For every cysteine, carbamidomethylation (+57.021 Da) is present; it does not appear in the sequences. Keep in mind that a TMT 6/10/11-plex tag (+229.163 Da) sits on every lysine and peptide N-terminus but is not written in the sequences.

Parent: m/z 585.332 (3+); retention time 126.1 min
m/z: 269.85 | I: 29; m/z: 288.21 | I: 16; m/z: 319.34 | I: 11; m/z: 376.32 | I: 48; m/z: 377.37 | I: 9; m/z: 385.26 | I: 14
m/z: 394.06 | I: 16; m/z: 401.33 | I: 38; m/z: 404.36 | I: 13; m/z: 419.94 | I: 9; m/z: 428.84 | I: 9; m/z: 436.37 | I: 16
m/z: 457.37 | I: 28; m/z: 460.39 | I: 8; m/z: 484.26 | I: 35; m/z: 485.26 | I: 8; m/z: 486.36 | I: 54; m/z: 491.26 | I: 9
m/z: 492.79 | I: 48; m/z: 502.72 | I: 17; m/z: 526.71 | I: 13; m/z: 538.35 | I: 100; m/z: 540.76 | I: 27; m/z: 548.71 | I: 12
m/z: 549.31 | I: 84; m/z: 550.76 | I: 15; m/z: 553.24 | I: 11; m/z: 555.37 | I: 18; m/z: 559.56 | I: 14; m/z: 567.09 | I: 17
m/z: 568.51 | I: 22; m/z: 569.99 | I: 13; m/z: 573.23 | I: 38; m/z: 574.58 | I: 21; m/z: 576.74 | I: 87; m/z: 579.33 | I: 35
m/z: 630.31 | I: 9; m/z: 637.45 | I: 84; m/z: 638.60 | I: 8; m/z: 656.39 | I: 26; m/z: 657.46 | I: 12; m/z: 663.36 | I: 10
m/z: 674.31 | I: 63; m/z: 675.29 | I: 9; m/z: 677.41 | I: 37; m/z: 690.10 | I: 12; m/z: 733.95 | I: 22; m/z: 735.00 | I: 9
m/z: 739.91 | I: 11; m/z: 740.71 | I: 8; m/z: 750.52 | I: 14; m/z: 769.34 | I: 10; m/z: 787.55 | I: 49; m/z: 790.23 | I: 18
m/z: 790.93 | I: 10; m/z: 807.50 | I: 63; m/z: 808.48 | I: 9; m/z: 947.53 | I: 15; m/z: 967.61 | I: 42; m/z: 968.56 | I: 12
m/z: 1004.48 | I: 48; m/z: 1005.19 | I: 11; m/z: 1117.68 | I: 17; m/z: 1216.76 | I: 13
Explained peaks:
288.21 y2
401.33 y3
538.35 y4
637.45 y5
319.34 y5++
750.52 y6
807.50 y7
404.36 y7++
967.61 y8
484.26 y8++
540.76 y9++
573.23 b3
674.31 b4
787.55 b5
947.53 b6
1004.48 b7
502.72 b7++
1117.68 b8
559.56 b8++
1216.76 b9
677.41 b10++
733.95 b11++
790.93 b12++
555.37 b3-H2O
769.34 b5-H2O
269.85 y4++ or y7+++
579.33 prec-H2O+++
638.60 y5 iso1
675.29 b4 iso1
808.48 y7 iso1
968.56 y8 iso1
Interpretation: DVETLCGLVHILR
Est. probability: 99%
Other contenders: none
Molecular formula: C74[13C]4H133N20[15N]O22S
Calculated monoisotopic mass: 1752.9759 Da
Explained intensity: 57%
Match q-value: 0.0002
Protein match: Conserved oligomeric Golgi complex subunit 3 (PAPYR_8106, A0ABQ8UBG5)
Protein positions: 496-508
Protein's organism: Paratrimastix pyriformis
Measured neutral mass: 1752.974 Da

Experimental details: Organism: Paratrimastix pyriformis. Experimental condition: material: cells; tmt channels: differential centrifugation subcellular fractions (LOPIT). Proteolysis was carried out with trypsin. Which instrument and fragmentation? Orbitrap Fusion and CID. Low-resolution MS/MS; allow 0.5 m/z on fragment masses.